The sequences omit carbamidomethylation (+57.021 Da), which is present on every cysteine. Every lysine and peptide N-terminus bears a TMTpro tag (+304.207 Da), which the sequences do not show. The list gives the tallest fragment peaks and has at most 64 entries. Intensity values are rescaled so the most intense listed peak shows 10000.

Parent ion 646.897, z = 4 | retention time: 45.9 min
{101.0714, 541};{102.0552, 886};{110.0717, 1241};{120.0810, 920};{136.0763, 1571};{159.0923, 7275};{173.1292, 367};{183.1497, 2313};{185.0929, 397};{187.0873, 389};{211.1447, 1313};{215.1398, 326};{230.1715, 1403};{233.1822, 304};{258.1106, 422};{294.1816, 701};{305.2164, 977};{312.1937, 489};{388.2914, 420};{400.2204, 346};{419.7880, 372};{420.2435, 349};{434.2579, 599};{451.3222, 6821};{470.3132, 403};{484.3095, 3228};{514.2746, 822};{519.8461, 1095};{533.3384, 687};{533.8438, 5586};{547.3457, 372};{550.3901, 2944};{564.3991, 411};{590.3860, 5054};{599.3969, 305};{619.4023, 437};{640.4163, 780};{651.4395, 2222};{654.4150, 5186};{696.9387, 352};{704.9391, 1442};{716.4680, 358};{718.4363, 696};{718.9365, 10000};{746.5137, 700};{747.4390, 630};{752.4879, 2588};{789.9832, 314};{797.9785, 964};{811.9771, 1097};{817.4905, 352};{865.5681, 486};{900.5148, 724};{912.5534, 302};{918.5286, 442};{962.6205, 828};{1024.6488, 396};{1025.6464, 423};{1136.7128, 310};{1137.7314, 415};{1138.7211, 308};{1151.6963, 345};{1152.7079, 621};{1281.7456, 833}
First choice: TKEVLQEWPLTTVK (prob. 0.99)
Modified residues: only the fixed ones; Molecular formula: C101[13C]21H201N21[15N]6O32; Backbone bonds with an ion: 12 of 13; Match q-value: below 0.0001; Source protein: Talin-2 (Tln2, Q71LX4); Protein positions: 347-360
Labelled peaks:
{101.0714, 541} [imm Q];{102.0552, 886} [imm E];{110.0717, 1241} [unknown];{120.0810, 920} [unknown];{136.0763, 1571} [unknown];{159.0923, 7275} [imm W];{173.1292, 367} [unknown];{183.1497, 2313} [PL-CO internal];{185.0929, 397} [unknown];{187.0873, 389} [unknown];{211.1447, 1313} [PL internal];{215.1398, 326} [LT internal];{230.1715, 1403} [unknown];{233.1822, 304} [unknown];{258.1106, 422} [QE internal];{294.1816, 701} [PLT-H2O internal];{305.2164, 977} [intact tag];{312.1937, 489} [PLT internal];{388.2914, 420} [unknown];{400.2204, 346} [unknown];{419.7880, 372} [b2++];{420.2435, 349} [unknown];{434.2579, 599} [unknown];{451.3222, 6821} [y1];{470.3132, 403} [unknown];{484.3095, 3228} [b3++];{514.2746, 822} [unknown];{519.8461, 1095} [unknown];{533.3384, 687} [unknown];{533.8438, 5586} [b4++];{547.3457, 372} [unknown];{550.3901, 2944} [y2];{564.3991, 411} [unknown];{590.3860, 5054} [b5++];{599.3969, 305} [unknown];{619.4023, 437} [unknown];{640.4163, 780} [unknown];{651.4395, 2222} [y3];{654.4150, 5186} [b6++];{696.9387, 352} [unknown];{704.9391, 1442} [unknown];{716.4680, 358} [unknown];{718.4363, 696} [unknown];{718.9365, 10000} [b7++];{746.5137, 700} [unknown];{747.4390, 630} [unknown];{752.4879, 2588} [y4];{789.9832, 314} [unknown];{797.9785, 964} [unknown];{811.9771, 1097} [b8++];{817.4905, 352} [unknown];{865.5681, 486} [y5];{900.5148, 724} [unknown];{912.5534, 302} [unknown];{918.5286, 442} [unknown];{962.6205, 828} [y6];{1024.6488, 396} [unknown];{1025.6464, 423} [unknown];{1136.7128, 310} [unknown];{1137.7314, 415} [unknown];{1138.7211, 308} [unknown];{1151.6963, 345} [unknown];{1152.7079, 621} [unknown];{1281.7456, 833} [unknown]

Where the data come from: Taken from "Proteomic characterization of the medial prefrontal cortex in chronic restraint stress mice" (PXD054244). The biological source of the sample is Mus musculus. Conditions of this sample: material: medial prefrontal cortex. Proteins were proteolysed with trypsin. MS/MS acquired on Orbitrap Fusion Lumos.